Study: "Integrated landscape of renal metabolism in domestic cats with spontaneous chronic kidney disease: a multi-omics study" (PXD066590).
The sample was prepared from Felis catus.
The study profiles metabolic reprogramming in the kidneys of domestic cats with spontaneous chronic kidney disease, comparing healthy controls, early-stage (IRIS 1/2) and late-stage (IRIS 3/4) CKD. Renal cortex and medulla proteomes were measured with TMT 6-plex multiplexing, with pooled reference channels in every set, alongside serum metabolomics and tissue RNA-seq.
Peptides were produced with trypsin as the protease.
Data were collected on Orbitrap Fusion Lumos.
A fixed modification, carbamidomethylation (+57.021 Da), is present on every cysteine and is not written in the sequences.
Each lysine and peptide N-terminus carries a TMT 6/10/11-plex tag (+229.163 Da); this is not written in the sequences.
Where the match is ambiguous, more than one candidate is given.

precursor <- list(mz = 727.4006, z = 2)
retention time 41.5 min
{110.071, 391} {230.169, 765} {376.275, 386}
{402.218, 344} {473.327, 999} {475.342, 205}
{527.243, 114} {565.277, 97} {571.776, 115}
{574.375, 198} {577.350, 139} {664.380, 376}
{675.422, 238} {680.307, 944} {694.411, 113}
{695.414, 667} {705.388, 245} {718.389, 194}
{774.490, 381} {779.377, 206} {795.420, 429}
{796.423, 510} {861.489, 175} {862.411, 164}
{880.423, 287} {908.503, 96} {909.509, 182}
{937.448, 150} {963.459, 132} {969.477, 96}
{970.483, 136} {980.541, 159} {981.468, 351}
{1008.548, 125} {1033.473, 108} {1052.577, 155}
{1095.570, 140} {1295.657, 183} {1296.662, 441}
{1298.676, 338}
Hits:
1. GDYDVTTPK 99%
Mods: only the fixed ones | Chemical formula: C59[13C]8H106N12[15N]2O21 | Calculated monoisotopic mass: 1452.7866 Da | Precursor error: +0.0 ppm | Share of listed intensity explained: 51% | Cleavages seen: 7 of 8 | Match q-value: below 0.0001 | Source protein: AHNAK nucleoprotein (AHNAK, A0ABI8ARF9) | Position in protein: 1388-1396 | Protein's organism: Felis catus | Neutral mass: 1452.787 Da
Annotated peaks: y1 at 376.275, y2 at 473.327, y3 at 574.375, y4 at 675.422, y5 at 774.490, y7 at 1052.577, b2 at 402.218, b3 at 565.277, b4 at 680.307, b5 at 779.377, b6 at 880.423, b7 at 981.468, b6-H2O at 862.411, b7-H2O at 963.459, precursor-H2O++ at 718.389, tag ion at 230.169